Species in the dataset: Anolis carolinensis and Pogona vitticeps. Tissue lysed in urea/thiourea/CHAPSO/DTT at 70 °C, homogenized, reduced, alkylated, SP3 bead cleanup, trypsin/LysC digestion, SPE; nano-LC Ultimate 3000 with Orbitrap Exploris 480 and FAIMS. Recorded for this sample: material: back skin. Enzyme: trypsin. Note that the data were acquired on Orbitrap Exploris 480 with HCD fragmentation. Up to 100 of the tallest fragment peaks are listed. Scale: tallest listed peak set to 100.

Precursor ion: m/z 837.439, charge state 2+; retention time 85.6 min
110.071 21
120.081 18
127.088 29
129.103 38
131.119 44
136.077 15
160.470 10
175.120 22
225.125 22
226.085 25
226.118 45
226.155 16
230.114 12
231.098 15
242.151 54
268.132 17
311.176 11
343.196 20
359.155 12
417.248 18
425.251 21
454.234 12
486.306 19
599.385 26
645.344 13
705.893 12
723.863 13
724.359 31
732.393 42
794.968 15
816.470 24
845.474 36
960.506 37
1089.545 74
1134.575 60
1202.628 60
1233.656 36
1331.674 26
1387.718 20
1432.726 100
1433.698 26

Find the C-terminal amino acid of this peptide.
Arginine, written R.

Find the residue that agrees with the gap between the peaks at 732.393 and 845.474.
The distance between the peaks is 113.081, which fits the residue mass of leucine or isoleucine (L/I), 113.084.

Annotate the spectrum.
| m/z | ion |
|---|---|
| 175.120 | y1 +R |
| 417.248 | y3 +LE |
| 732.393 | y6 +SID |
| 845.474 | y7 +L |
| 960.506 | y8 +D |
| 1089.545 | y9 +E |
| 1202.628 | y10 +I |
| 1331.674 | y11 +E |
| 1432.726 | y12 +T |
| 242.151 | b2 +LQ |
| 343.196 | b3 +T |
| 225.125 | b2-NH3 |
| 454.234 | b4-H2O |
| 230.114 | int. QT |
| 231.098 | int. TE |
| 359.155 | int. QTE |

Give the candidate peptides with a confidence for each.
{"LQTEIEDLSIDLER": "99%"}

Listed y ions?
y1, y3, y6, y7, y8, y9, y10, y11 and y12.

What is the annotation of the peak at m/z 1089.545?
The peak at m/z 1089.545 is y9: the last 9 residues (EDLSIDLER), charge 1+.

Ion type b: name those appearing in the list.
b2 and b3.